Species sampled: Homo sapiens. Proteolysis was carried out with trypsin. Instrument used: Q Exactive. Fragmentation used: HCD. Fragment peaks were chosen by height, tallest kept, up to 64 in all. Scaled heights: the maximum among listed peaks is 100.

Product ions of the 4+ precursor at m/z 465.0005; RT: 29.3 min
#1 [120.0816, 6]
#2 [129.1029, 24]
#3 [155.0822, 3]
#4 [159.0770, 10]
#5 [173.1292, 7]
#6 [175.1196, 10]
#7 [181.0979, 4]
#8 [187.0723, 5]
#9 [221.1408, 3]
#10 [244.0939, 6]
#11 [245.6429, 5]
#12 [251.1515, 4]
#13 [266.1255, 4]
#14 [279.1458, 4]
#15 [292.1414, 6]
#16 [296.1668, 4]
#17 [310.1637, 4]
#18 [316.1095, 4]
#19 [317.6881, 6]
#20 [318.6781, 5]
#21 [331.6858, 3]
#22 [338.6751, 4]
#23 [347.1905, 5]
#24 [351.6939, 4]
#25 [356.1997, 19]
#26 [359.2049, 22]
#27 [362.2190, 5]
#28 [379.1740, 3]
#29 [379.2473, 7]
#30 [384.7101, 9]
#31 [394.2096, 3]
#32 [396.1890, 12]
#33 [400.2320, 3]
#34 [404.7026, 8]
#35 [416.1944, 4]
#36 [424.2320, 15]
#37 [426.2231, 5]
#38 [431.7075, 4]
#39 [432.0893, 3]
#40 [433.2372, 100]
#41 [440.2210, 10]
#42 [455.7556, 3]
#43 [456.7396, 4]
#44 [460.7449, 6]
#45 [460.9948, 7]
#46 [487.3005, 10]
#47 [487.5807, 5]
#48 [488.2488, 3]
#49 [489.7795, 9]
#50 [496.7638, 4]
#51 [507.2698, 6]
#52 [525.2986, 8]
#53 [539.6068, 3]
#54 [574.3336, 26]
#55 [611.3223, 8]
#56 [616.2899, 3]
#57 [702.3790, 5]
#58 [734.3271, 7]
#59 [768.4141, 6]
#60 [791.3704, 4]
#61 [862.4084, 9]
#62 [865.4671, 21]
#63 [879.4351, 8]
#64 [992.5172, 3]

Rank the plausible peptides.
{"KIHQEGDALPGHSKPSR": "99%"}

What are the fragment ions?
155.08: int. PG, 159.08: int. EG-28, 175.12: y1, 187.07: int. EG, 244.09: int. GDA, 245.64: b4-17^2, 251.15: int. IH, 266.13: int. HQ, 292.14: int. PGH, 310.16: b5-17^2, 318.68: b5^2, 338.68: b6-17^2, 347.19: b6^2, 356.20: y6^2, 359.20: y3, 362.22: b3-17, 379.17: int. PGHS, 379.25: b3, 384.71: y7^2, 396.19: b7-17^2, 404.70: b7^2, 424.23: y8-18^2, 431.71: b8-17^2, 433.24: y8^2, 440.22: b8^2, 460.74: parent-17^4, 460.99: parent-17^4 iso1, 487.30: y4, 488.25: b9-17^2, 489.78: y9^2, 496.76: b9^2, 507.27: int. PGHSK, 525.30: y10^2, 574.33: y5, 611.32: y12^2, 768.41: y7, 791.37: b7-17, 862.41: b8-17, 865.47: y8, 879.44: b8, 992.52: b9